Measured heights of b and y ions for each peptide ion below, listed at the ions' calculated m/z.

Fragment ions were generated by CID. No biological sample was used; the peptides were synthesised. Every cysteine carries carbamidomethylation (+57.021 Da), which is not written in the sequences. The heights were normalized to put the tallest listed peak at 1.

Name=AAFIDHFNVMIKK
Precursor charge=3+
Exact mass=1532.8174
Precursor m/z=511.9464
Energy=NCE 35
Peak | mass | rel. int. | annotation
---: | ---: | ---: | ---:
1 | 147.113 | 0.01 | y1
2 | 260.170 | 0.01 | y4²⁺
3 | 275.208 | 0.01 | y2
4 | 290.150 | 0.03 | b3
5 | 328.164 | 0.01 | b6²⁺
6 | 388.292 | 0.01 | y3
7 | 403.234 | 0.01 | b4
8 | 440.260 | 0.01 | y7²⁺
9 | 458.719 | 0.02 | b8²⁺
10 | 508.789 | 0.01 | y8²⁺
11 | 519.332 | 0.02 | y4
12 | 566.303 | 0.11 | y9²⁺
13 | 573.774 | 0.01 | b10²⁺
14 | 618.401 | 0.01 | y5
15 | 622.845 | 0.22 | y10²⁺
16 | 630.316 | 0.01 | b11²⁺
17 | 655.320 | 0.01 | b6
18 | 694.363 | 0.01 | b12²⁺
19 | 696.379 | 1.00 | y11²⁺
20 | 731.897 | 0.09 | y12²⁺
21 | 732.444 | 0.09 | y6
22 | 802.388 | 0.01 | b7
23 | 879.512 | 0.01 | y7
24 | 916.431 | 0.01 | b8
25 | 1015.500 | 0.01 | b9
26 | 1016.571 | 0.01 | y8
27 | 1131.598 | 0.01 | y9
28 | 1146.540 | 0.01 | b10
29 | 1244.682 | 0.01 | y10
30 | 1259.624 | 0.01 | b11
//

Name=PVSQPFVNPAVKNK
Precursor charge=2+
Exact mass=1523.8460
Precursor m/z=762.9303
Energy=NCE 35
Peak | mass | rel. int. | annotation
---: | ---: | ---: | ---:
1 | 261.156 | 0.08 | y2
2 | 284.160 | 0.05 | b3
3 | 389.251 | 0.12 | y3
4 | 412.219 | 0.19 | b4
5 | 435.264 | 0.01 | y8²⁺
6 | 488.319 | 0.06 | y4
7 | 509.272 | 0.03 | b5
8 | 557.324 | 0.29 | y10²⁺
9 | 559.356 | 0.06 | y5
10 | 621.354 | 0.05 | y11²⁺
11 | 656.340 | 0.29 | b6
12 | 656.409 | 0.29 | y6
13 | 664.870 | 0.50 | y12²⁺
14 | 689.878 | 0.13 | b13²⁺
15 | 714.404 | 0.10 | y13²⁺
16 | 755.409 | 0.04 | b7
17 | 770.452 | 0.09 | y7
18 | 869.452 | 0.16 | b8
19 | 869.520 | 0.16 | y8
20 | 966.504 | 0.02 | b9
21 | 1016.589 | 0.07 | y9
22 | 1037.542 | 0.05 | b10
23 | 1113.641 | 1.00 | y10
24 | 1136.610 | 0.16 | b11
25 | 1241.700 | 0.02 | y11
26 | 1264.705 | 0.05 | b12
27 | 1328.732 | 0.10 | y12
28 | 1378.748 | 0.02 | b13
//

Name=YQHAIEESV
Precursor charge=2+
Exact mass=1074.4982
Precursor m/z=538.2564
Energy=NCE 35
Peak | mass | rel. int. | annotation
---: | ---: | ---: | ---:
1 | 205.118 | 0.35 | y2
2 | 250.616 | 0.01 | b4²⁺
3 | 292.129 | 0.04 | b2
4 | 307.158 | 0.01 | b5²⁺
5 | 334.161 | 0.09 | y3
6 | 371.680 | 0.03 | b6²⁺
7 | 429.188 | 0.06 | b3
8 | 436.201 | 0.09 | b7²⁺
9 | 456.725 | 0.18 | y8²⁺
10 | 463.203 | 0.25 | y4
11 | 479.717 | 1.00 | b8²⁺
12 | 500.225 | 0.10 | b4
13 | 576.288 | 0.03 | y5
14 | 613.309 | 0.66 | b5
15 | 647.325 | 0.03 | y6
16 | 742.352 | 0.40 | b6
17 | 784.384 | 0.05 | y7
18 | 871.394 | 0.70 | b7
19 | 912.442 | 0.01 | y8
20 | 958.427 | 0.23 | b8
//

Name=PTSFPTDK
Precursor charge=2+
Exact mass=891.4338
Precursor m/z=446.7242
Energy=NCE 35
Peak | mass | rel. int. | annotation
---: | ---: | ---: | ---:
1 | 147.113 | 0.04 | y1
2 | 199.108 | 0.21 | b2
3 | 262.140 | 0.04 | y2
4 | 286.140 | 0.02 | b3
5 | 363.187 | 0.02 | y3
6 | 398.198 | 0.03 | y7²⁺
7 | 433.208 | 0.05 | b4
8 | 460.240 | 0.16 | y4
9 | 530.261 | 0.02 | b5
10 | 607.309 | 0.11 | y5
11 | 631.309 | 0.02 | b6
12 | 694.341 | 1.00 | y6
13 | 746.336 | 0.09 | b7
14 | 795.388 | 0.36 | y7
//

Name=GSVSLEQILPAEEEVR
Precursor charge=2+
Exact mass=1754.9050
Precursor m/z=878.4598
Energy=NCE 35
Peak | mass | rel. int. | annotation
---: | ---: | ---: | ---:
1 | 244.129 | 0.01 | b3
2 | 274.187 | 0.01 | y2
3 | 331.161 | 0.01 | b4
4 | 403.230 | 0.01 | y3
5 | 444.245 | 0.01 | b5
6 | 528.290 | 0.01 | y9²⁺
7 | 532.273 | 0.03 | y4
8 | 573.288 | 0.01 | b6
9 | 592.320 | 0.01 | y10²⁺
10 | 656.841 | 0.01 | y11²⁺
11 | 661.315 | 0.02 | y5
12 | 701.346 | 0.02 | b7
13 | 713.383 | 0.01 | y12²⁺
14 | 732.352 | 0.02 | y6
15 | 806.433 | 0.01 | y14²⁺
16 | 814.430 | 0.18 | b8
17 | 829.405 | 1.00 | y7
18 | 927.515 | 0.22 | b9
19 | 942.489 | 0.50 | y8
20 | 1024.567 | 0.01 | b10
21 | 1055.573 | 0.11 | y9
22 | 1095.604 | 0.01 | b11
23 | 1183.632 | 0.08 | y10
24 | 1224.647 | 0.02 | b12
25 | 1312.674 | 0.06 | y11
26 | 1353.690 | 0.01 | b13
27 | 1425.758 | 0.01 | y12
28 | 1482.732 | 0.01 | b14
29 | 1512.790 | 0.01 | y13
30 | 1581.801 | 0.01 | b15
31 | 1611.859 | 0.01 | y14
//